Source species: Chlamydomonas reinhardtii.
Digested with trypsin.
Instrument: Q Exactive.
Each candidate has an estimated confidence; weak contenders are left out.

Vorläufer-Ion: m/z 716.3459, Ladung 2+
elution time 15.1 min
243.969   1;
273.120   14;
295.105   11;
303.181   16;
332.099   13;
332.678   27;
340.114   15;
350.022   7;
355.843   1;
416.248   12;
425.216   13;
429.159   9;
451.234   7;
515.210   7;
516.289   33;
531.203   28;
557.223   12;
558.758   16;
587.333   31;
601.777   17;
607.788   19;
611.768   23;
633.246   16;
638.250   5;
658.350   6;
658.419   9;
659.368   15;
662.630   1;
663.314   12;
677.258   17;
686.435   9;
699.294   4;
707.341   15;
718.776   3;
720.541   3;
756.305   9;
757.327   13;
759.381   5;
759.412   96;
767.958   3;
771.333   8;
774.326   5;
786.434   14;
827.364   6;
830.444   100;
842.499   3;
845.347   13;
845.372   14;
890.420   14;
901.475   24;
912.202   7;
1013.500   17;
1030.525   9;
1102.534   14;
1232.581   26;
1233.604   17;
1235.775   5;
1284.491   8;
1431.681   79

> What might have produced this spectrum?
AQSDEAATAAAAAAGR, 99%

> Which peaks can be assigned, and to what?
303.181 [y3]; 516.289 [y6]; 587.333 [y7]; 658.350 [y8]; 759.412 [y9]; 830.444 [y10]; 901.475 [y11]; 1030.525 [y12]; 1232.581 [y14]; 531.203 [b5]; 774.326 [b8]; 845.372 [b9]; 1013.500 [y12-NH3]; 607.788 [y14-H2O²⁺]; 756.305 [b8-H2O]; 827.364 [b9-H2O]; 707.341 [prec-H2O²⁺]; 1431.681 [prec]